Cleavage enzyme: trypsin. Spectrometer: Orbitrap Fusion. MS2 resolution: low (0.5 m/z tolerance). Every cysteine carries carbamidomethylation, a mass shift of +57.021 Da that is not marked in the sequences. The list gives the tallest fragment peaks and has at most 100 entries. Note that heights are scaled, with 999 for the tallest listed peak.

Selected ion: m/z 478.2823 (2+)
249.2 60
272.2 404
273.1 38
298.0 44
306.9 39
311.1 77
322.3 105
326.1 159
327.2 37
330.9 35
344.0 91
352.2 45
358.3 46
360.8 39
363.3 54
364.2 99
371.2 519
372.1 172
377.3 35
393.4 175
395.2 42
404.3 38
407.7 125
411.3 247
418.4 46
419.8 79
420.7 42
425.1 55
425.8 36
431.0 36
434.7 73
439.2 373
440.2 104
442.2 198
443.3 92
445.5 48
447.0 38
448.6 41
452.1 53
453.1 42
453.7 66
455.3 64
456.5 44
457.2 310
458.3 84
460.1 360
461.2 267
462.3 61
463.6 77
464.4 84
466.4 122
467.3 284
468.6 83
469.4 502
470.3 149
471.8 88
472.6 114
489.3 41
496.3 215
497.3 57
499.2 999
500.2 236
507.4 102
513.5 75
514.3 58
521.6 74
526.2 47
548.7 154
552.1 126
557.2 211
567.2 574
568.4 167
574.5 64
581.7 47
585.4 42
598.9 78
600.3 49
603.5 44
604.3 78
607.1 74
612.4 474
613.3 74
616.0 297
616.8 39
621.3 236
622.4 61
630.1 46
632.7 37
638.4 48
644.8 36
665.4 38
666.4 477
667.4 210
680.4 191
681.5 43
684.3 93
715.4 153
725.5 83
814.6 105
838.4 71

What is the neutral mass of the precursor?
From (m/z − 1.00728) × 2 we get 954.550 Da.

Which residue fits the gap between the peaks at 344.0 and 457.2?
The distance between the peaks is 113.2, which fits the residue mass of leucine or isoleucine (L/I), 113.1.

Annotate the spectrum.
272.2 y2 | 371.2 y3 | 442.2 y4 | 499.2 y5 | 612.4 y6 | 725.5 y7 | 344.0 b3 | 457.2 b4 | 585.4 b6 | 326.1 b3-H2O | 439.2 b4-H2O | 496.3 b5-H2O | 666.4 b7-H2O | 469.4 parent-H2O++ | 372.1 y3 isotope | 440.2 b4-H2O isotope | 458.3 b4 isotope | 497.3 b5-H2O isotope | 500.2 y5 isotope | 613.3 y6 isotope | 667.4 b7-H2O isotope

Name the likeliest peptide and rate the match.
ETIIGAVPR (99%)

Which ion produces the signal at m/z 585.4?
m/z 585.4 represents b6, namely the first 6 residues (ETIIGA), charge 1+.

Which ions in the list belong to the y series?
y2, y3, y4, y5, y6 and y7.

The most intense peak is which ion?
m/z 499.2: y5, the last 5 residues (GAVPR), charge 1+.